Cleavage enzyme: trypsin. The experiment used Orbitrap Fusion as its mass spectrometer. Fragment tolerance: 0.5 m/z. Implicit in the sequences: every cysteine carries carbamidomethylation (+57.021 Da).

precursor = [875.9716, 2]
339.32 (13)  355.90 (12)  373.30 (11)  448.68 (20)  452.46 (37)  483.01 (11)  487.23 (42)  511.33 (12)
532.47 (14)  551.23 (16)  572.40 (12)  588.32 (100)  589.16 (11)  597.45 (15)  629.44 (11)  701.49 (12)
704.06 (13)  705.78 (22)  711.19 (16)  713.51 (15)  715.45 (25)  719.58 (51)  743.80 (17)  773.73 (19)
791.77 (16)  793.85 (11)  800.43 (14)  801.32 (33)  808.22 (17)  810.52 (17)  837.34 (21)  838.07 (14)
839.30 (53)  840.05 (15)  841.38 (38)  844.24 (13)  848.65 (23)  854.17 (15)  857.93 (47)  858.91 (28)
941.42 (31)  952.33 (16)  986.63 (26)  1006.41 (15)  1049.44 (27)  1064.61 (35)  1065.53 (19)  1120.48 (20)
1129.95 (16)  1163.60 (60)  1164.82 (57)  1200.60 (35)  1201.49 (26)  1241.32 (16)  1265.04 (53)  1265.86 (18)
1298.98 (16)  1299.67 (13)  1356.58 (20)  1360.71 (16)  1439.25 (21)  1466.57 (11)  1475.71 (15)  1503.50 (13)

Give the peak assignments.
373.30 y3+ +PTR | 487.23 y4+ +N | 588.32 y5+ +T | 800.43 y7+ +LV | 572.40 y10++ +DDL | 1200.60 y11+ +G | 1299.67 y12+ +V | 339.32 b3+ +[-17.0265]-QVQ | 452.46 b4+ +I | 551.23 b5+ +V | 1064.61 b10+ | 1163.60 b11+ +V | 1475.71 b14+ +TNP | 1360.71 b13-H2O+ | 589.16 y5+ 13C | 1065.53 b10+ 13C | 1201.49 y11+ 13C

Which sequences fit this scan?
[-17.0265]-QVQIVGDDLLVTNPTR (0.99)